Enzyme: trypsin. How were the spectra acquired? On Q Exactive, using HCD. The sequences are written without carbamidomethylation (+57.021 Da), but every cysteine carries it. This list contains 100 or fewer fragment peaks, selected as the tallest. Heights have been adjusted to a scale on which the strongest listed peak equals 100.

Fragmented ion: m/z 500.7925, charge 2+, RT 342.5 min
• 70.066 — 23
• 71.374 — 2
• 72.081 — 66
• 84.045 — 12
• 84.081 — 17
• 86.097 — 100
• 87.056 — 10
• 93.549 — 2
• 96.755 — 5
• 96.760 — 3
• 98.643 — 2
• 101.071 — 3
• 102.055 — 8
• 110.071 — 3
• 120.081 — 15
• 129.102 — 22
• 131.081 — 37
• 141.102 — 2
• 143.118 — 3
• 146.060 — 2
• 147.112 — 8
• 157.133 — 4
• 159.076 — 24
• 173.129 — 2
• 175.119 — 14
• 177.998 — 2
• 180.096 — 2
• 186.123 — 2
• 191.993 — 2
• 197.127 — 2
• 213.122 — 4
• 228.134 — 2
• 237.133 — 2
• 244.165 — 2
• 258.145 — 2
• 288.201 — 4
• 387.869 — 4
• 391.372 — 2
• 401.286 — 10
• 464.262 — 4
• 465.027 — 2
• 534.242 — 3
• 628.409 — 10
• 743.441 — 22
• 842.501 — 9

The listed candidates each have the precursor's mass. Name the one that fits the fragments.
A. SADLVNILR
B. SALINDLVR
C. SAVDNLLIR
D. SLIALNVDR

C
The b and y ion matches total 5 for A, 3 for B, 8 for C and 1 for D.

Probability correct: 0.99
Matched peaks:
  86.097 imm. L/I
  72.081 imm. V
  131.081 a(2)
  159.076 b(2)
  743.441 y(6)
  175.119 y(1)
  628.409 y(5)
  401.286 y(3)
  87.056 imm. N
  842.501 y(7)
  288.201 y(2)
  258.145 b(3)
  228.134 internal NL